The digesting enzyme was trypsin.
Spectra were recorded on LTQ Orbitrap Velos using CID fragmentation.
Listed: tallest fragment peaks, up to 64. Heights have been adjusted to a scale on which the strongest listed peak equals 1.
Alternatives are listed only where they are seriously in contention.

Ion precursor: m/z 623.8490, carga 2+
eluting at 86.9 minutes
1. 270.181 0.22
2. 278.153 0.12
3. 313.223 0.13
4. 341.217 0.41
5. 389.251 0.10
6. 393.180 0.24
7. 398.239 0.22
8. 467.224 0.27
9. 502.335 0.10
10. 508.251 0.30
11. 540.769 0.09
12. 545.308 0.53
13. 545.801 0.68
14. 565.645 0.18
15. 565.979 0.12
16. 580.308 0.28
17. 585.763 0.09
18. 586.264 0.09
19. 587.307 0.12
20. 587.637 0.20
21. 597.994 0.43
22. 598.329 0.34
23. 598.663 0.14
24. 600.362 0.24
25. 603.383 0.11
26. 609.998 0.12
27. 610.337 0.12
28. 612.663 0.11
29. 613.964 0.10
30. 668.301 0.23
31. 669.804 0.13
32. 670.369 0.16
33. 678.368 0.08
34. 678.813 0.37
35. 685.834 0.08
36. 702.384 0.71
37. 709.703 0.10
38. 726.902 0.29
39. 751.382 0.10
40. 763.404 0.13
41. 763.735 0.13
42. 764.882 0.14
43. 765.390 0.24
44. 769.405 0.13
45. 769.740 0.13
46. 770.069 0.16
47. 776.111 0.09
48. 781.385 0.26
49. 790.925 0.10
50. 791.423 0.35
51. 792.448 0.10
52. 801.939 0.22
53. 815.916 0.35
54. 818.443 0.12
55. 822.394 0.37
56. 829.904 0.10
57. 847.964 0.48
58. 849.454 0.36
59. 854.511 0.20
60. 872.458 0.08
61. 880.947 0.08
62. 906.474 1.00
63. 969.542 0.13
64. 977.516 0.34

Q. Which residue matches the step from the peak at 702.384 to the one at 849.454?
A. A gap of 147.070 fits phenylalanine (F), residue mass 147.068.

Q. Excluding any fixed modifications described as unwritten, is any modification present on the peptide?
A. None.

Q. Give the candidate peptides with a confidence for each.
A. GVLAGFPIVDMK, probability 90%

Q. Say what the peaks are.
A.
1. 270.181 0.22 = b3
2. 278.153 0.12 = y2
3. 313.223 0.13 = a4
4. 341.217 0.41 = b4
5. 389.251 0.10 = ?
6. 393.180 0.24 = y3
7. 398.239 0.22 = b5
8. 467.224 0.27 = ?
9. 502.335 0.10 = ?
10. 508.251 0.30 = ?
11. 540.769 0.09 = ?
12. 545.308 0.53 = b6
13. 545.801 0.68 = y10++
14. 565.645 0.18 = ?
15. 565.979 0.12 = ?
16. 580.308 0.28 = ?
17. 585.763 0.09 = ?
18. 586.264 0.09 = ?
19. 587.307 0.12 = ?
20. 587.637 0.20 = ?
21. 597.994 0.43 = ?
22. 598.329 0.34 = ?
23. 598.663 0.14 = ?
24. 600.362 0.24 = ?
25. 603.383 0.11 = ?
26. 609.998 0.12 = ?
27. 610.337 0.12 = ?
28. 612.663 0.11 = ?
29. 613.964 0.10 = ?
30. 668.301 0.23 = ?
31. 669.804 0.13 = ?
32. 670.369 0.16 = ?
33. 678.368 0.08 = ?
34. 678.813 0.37 = ?
35. 685.834 0.08 = ?
36. 702.384 0.71 = y6
37. 709.703 0.10 = ?
38. 726.902 0.29 = ?
39. 751.382 0.10 = ?
40. 763.404 0.13 = ?
41. 763.735 0.13 = ?
42. 764.882 0.14 = ?
43. 765.390 0.24 = ?
44. 769.405 0.13 = ?
45. 769.740 0.13 = ?
46. 770.069 0.16 = ?
47. 776.111 0.09 = ?
48. 781.385 0.26 = ?
49. 790.925 0.10 = ?
50. 791.423 0.35 = ?
51. 792.448 0.10 = ?
52. 801.939 0.22 = ?
53. 815.916 0.35 = ?
54. 818.443 0.12 = ?
55. 822.394 0.37 = ?
56. 829.904 0.10 = ?
57. 847.964 0.48 = ?
58. 849.454 0.36 = y7
59. 854.511 0.20 = b9
60. 872.458 0.08 = ?
61. 880.947 0.08 = ?
62. 906.474 1.00 = y8
63. 969.542 0.13 = b10
64. 977.516 0.34 = y9